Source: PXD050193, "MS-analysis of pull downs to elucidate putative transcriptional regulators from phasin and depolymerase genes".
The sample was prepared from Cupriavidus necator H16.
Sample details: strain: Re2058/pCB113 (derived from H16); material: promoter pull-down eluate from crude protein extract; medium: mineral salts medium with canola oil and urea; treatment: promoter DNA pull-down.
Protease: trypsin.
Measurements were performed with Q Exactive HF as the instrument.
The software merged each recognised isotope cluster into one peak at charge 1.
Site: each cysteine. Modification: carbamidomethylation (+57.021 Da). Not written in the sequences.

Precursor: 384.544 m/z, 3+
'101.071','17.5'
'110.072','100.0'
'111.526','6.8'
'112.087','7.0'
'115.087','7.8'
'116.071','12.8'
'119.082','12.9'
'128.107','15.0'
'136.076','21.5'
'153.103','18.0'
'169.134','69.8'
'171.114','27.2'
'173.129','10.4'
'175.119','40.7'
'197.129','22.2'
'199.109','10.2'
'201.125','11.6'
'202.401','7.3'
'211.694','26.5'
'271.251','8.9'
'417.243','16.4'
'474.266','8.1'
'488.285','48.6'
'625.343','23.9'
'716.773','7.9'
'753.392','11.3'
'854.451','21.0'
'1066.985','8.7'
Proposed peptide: TPVTQHALER - very high, 99%
Modifications: none
Elemental formula: C49H82N16O16
Calculated monoisotopic mass: 1150.6095 Da
Backbone bonds with an ion: 7 of 9
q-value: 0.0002
Stretches of unproven order: T1-P2, L8-E9
Fragment ions:
101.07 → imm. Q
110.07 → imm. H
112.09 → imm. R-NH3
169.13 → int. PV-CO
171.11 → a2
173.13 → int. VT-CO
175.12 → y1
197.13 → int. PV
199.11 → b2
201.13 → int. VT
417.24 → y3
488.29 → y4
625.34 → y5
753.39 → y6
854.45 → y7